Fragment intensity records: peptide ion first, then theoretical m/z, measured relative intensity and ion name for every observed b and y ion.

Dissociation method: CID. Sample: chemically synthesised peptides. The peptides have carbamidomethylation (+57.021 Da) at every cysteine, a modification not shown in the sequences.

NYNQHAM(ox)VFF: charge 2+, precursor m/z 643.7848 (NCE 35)
1121.483 [9.00] = b9
1009.456 [10.00] = y8
974.415 [52.00] = b8
895.413 [2.00] = y7
875.346 [18.99] = b7
767.354 [3.00] = y6
728.311 [5.00] = b6
657.274 [2.00] = b5
630.296 [4.00] = y5
586.763 [4.00] = y9²⁺
561.245 [100.00] = b9²⁺
559.258 [7.00] = y4
520.215 [3.00] = b4
505.232 [2.00] = y8²⁺
487.711 [27.00] = b8²⁺
438.177 [5.00] = b7²⁺
412.223 [4.00] = y3
392.156 [2.00] = b3
313.155 [31.01] = y2
278.114 [5.00] = b2

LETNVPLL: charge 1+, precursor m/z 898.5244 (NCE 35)
767.430 [17.00] = b7
656.398 [3.00] = y6
654.346 [2.00] = b6
557.293 [100.00] = b5
555.350 [1.00] = y5
458.225 [3.00] = b4
441.307 [4.00] = y4
344.182 [2.00] = b3
342.239 [17.00] = y3

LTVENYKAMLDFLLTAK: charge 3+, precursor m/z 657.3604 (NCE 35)
1122.623 [2.00] = y10
1051.586 [4.00] = y9
1050.529 [2.00] = b9
928.995 [18.99] = y16²⁺
920.545 [11.00] = y8
919.488 [5.00] = b8
912.484 [2.00] = b16²⁺
878.471 [100.00] = y15²⁺
876.966 [3.00] = b15²⁺
848.451 [2.00] = b7
828.937 [37.99] = y14²⁺
826.442 [5.00] = b14²⁺
807.461 [18.01] = y7
769.900 [9.00] = b13²⁺
764.416 [8.00] = y13²⁺
720.356 [5.00] = b6
713.358 [4.00] = b12²⁺
707.394 [3.00] = y12²⁺
692.434 [7.00] = y6
639.824 [17.00] = b11²⁺
625.862 [10.00] = y11²⁺
582.310 [6.00] = b10²⁺
561.815 [2.00] = y10²⁺
557.293 [4.00] = b5
545.366 [5.00] = y5
526.296 [6.00] = y9²⁺
525.768 [3.00] = b9²⁺
460.776 [3.00] = y8²⁺
443.250 [2.00] = b4
432.282 [5.00] = y4
404.234 [1.00] = y7²⁺
319.198 [3.00] = y3
215.139 [3.00] = b2

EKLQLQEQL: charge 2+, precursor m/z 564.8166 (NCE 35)
999.583 [2.38] = y8
997.531 [2.38] = b8
871.488 [7.14] = y7
869.473 [28.56] = b7
758.404 [2.38] = y6
612.372 [9.52] = b5
500.295 [29.76] = y8²⁺
499.287 [100.00] = b4
435.240 [7.14] = b7²⁺
389.203 [2.38] = y3
371.229 [9.52] = b3
260.160 [3.57] = y2
258.145 [3.57] = b2

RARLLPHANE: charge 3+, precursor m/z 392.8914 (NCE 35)
515.307 [77.53] = b9²⁺
475.264 [5.00] = y8²⁺
470.199 [7.50] = y4
458.285 [65.02] = b8²⁺
422.767 [100.00] = b7²⁺
384.247 [25.00] = b3
354.237 [5.00] = b6²⁺
333.140 [7.50] = y3
305.711 [17.51] = b5²⁺
262.103 [15.00] = y2
228.146 [2.50] = b2
148.060 [7.50] = y1

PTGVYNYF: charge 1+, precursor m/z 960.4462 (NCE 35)
863.393 [4.00] = y7
795.367 [100.00] = b7
762.346 [6.00] = y6
705.324 [3.00] = y5
632.304 [37.01] = b6
606.256 [11.00] = y4
518.261 [39.99] = b5
443.193 [2.00] = y3
355.198 [13.00] = b4
329.150 [6.00] = y2

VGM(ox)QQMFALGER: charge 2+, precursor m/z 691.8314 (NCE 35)
1283.587 [2.00] = y11
1208.544 [12.00] = b11
1079.501 [50.98] = b10
1022.480 [49.00] = b9
951.472 [54.98] = y8
909.396 [26.00] = b8
838.359 [28.00] = b7
823.413 [100.00] = y7
642.297 [26.00] = y11²⁺
613.786 [62.99] = y10²⁺
560.250 [26.00] = b5
545.304 [81.01] = y5
540.269 [5.00] = y9²⁺
474.267 [60.01] = y4
432.191 [15.00] = b4
361.183 [89.99] = y3
346.690 [3.00] = y6²⁺
304.133 [17.00] = b3

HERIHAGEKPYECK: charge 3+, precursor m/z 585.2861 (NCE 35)
1081.498 [4.00] = y9
1058.549 [6.00] = b9
1010.461 [8.00] = y8
953.440 [2.00] = y7
930.454 [13.00] = b8
824.397 [8.00] = y6
808.896 [21.00] = y13²⁺
804.373 [30.00] = b13²⁺
801.411 [6.00] = b7
744.390 [24.00] = b6
724.357 [100.00] = b12²⁺
696.302 [58.01] = y5
673.353 [21.00] = b5
666.324 [3.00] = y11²⁺
659.836 [10.00] = b11²⁺
609.782 [3.00] = y10²⁺
599.249 [3.00] = y4
578.305 [7.00] = b10²⁺
541.253 [18.01] = y9²⁺
536.294 [21.00] = b4
529.778 [45.00] = b9²⁺
505.734 [5.00] = y8²⁺
477.223 [1.00] = y7²⁺
465.731 [21.00] = b8²⁺
436.186 [2.00] = y3
423.210 [4.00] = b3
412.702 [4.00] = y6²⁺
401.209 [6.00] = b7²⁺
372.699 [11.00] = b6²⁺
348.655 [2.00] = y5²⁺
337.180 [12.00] = b5²⁺
307.143 [31.01] = y2
267.109 [4.00] = b2